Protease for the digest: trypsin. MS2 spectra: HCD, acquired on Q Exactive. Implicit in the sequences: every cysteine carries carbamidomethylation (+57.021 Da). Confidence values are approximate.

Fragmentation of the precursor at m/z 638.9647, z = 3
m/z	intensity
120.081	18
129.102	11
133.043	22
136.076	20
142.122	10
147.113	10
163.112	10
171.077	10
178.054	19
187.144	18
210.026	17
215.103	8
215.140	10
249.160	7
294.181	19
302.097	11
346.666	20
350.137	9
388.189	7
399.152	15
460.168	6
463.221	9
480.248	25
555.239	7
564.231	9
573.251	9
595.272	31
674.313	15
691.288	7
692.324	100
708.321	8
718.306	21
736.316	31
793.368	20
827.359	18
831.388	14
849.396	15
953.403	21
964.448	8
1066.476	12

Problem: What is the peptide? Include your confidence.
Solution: LTGDGEYILCTPN(deam)GEFK [99%]

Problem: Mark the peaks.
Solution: y6 692.324, y5 595.272, b7 736.316, y4 480.248, immonium C(cam) 133.043, y8 953.403, b7-H2O 718.306, y7 793.368, y6^2+ 346.666, immonium Y 136.076, y2 294.181, a2 187.144, immonium F 120.081, PN(deam)GE internal 399.152, y6-H2O 674.313, b8 849.396, b8-H2O 831.388, y1-H2O 129.102, DGE internal 302.097, b2 215.140, y1 147.113, GEY internal 350.137, y4-NH3 463.221, b6 573.251, a7 708.321, b6-H2O 555.239

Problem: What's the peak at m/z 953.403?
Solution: The signal at m/z 953.403 corresponds to y8, namely the last 8 residues (CTPNGEFK), charge 1+.

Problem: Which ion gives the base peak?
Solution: The signal at m/z 692.324 is annotated y6: the last 6 residues (PNGEFK), charge 1+.

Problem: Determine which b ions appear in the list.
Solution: b2, b6, b7 and b8.

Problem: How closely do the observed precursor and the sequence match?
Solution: Calc. m/z 638.9645, error +0.3 ppm.